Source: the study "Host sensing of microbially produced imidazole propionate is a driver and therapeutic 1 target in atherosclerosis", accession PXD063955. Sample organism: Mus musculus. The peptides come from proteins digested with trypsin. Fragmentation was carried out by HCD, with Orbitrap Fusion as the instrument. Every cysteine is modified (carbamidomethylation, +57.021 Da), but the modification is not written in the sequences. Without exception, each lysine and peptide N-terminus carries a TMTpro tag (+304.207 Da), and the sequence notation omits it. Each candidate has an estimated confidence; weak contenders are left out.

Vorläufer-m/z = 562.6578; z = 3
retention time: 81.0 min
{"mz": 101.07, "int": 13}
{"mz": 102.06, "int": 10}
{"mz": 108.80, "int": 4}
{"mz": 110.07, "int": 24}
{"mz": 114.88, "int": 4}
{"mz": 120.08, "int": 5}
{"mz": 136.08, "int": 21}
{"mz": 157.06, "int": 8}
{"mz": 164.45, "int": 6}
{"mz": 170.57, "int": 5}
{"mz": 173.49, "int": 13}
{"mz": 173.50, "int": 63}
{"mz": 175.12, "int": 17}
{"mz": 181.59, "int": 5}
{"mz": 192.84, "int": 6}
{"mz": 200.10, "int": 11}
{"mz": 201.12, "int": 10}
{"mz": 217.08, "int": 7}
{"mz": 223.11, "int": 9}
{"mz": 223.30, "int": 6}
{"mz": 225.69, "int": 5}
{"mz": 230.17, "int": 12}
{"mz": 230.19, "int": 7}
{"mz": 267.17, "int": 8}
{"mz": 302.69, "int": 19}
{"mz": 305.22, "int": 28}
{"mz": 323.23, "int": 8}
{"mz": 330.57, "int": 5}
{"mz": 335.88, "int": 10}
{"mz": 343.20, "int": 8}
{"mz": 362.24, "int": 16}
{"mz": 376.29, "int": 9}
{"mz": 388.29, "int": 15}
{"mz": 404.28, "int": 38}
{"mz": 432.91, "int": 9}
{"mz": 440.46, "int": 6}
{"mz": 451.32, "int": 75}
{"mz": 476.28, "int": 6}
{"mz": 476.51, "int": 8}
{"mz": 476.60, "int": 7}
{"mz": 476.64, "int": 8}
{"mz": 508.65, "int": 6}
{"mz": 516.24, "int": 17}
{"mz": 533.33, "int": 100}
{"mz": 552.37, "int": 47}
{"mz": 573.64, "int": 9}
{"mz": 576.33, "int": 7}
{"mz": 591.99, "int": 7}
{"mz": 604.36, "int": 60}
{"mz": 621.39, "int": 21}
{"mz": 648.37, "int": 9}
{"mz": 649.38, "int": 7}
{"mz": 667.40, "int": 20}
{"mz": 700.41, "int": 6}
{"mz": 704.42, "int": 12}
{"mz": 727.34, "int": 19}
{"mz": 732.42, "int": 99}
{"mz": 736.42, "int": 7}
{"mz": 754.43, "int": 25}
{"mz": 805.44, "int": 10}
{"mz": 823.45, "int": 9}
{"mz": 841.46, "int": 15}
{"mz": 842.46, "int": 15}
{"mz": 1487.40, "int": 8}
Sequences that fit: {"VEAQLSSDTK": "99%"}
Modifications: only the fixed ones; Monoisotopic mass: 1684.9493 Da; Intensity explained: 57%; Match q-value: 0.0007; Protein's organism: Mus musculus; Neutral mass: 1684.952 Da
Fragment annotation:
{"mz": 101.07, "int": 13} immonium Q
{"mz": 102.06, "int": 10} immonium E
{"mz": 108.80, "int": 4} ?
{"mz": 110.07, "int": 24} ?
{"mz": 114.88, "int": 4} ?
{"mz": 120.08, "int": 5} ?
{"mz": 136.08, "int": 21} ?
{"mz": 157.06, "int": 8} ?
{"mz": 164.45, "int": 6} ?
{"mz": 170.57, "int": 5} ?
{"mz": 173.49, "int": 13} ?
{"mz": 173.50, "int": 63} ?
{"mz": 175.12, "int": 17} ?
{"mz": 181.59, "int": 5} ?
{"mz": 192.84, "int": 6} ?
{"mz": 200.10, "int": 11} internal AQ
{"mz": 201.12, "int": 10} internal LS
{"mz": 217.08, "int": 7} internal DT
{"mz": 223.11, "int": 9} ?
{"mz": 223.30, "int": 6} ?
{"mz": 225.69, "int": 5} ?
{"mz": 230.17, "int": 12} ?
{"mz": 230.19, "int": 7} ?
{"mz": 267.17, "int": 8} ?
{"mz": 302.69, "int": 19} ?
{"mz": 305.22, "int": 28} cleaved tag
{"mz": 323.23, "int": 8} ?
{"mz": 330.57, "int": 5} ?
{"mz": 335.88, "int": 10} ?
{"mz": 343.20, "int": 8} ?
{"mz": 362.24, "int": 16} ?
{"mz": 376.29, "int": 9} a1
{"mz": 388.29, "int": 15} ?
{"mz": 404.28, "int": 38} b1
{"mz": 432.91, "int": 9} ?
{"mz": 440.46, "int": 6} ?
{"mz": 451.32, "int": 75} y1
{"mz": 476.28, "int": 6} ?
{"mz": 476.51, "int": 8} ?
{"mz": 476.60, "int": 7} ?
{"mz": 476.64, "int": 8} ?
{"mz": 508.65, "int": 6} ?
{"mz": 516.24, "int": 17} ?
{"mz": 533.33, "int": 100} b2
{"mz": 552.37, "int": 47} y2
{"mz": 573.64, "int": 9} ?
{"mz": 576.33, "int": 7} ?
{"mz": 591.99, "int": 7} ?
{"mz": 604.36, "int": 60} b3
{"mz": 621.39, "int": 21} ?
{"mz": 648.37, "int": 9} ?
{"mz": 649.38, "int": 7} y3-H2O
{"mz": 667.40, "int": 20} y3
{"mz": 700.41, "int": 6} ?
{"mz": 704.42, "int": 12} a4
{"mz": 727.34, "int": 19} ?
{"mz": 732.42, "int": 99} b4
{"mz": 736.42, "int": 7} y4-H2O
{"mz": 754.43, "int": 25} y4
{"mz": 805.44, "int": 10} ?
{"mz": 823.45, "int": 9} y5-H2O
{"mz": 841.46, "int": 15} y5
{"mz": 842.46, "int": 15} y5 iso1
{"mz": 1487.40, "int": 8} ?